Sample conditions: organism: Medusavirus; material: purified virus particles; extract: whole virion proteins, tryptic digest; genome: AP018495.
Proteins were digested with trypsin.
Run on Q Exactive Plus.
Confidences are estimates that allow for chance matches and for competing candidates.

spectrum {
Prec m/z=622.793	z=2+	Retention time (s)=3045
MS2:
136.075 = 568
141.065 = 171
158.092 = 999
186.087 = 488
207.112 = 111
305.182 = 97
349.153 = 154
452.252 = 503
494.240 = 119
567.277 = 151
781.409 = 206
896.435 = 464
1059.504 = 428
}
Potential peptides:
1) NAYDTLDFGTK - confident
Mods: none
Formula: C55H81N13O20
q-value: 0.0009
Observed mass: 1243.571 Da
Residues whose order the peaks leave open: N1-A2, T5-L6, G9-K11
Explained peaks: 305.182 (y3); 452.252 (y4); 567.277 (y5); 781.409 (y7); 896.435 (y8); 1059.504 (y9); 186.087 (b2); 349.153 (b3); 158.092 (a2); 136.075 (immonium Y)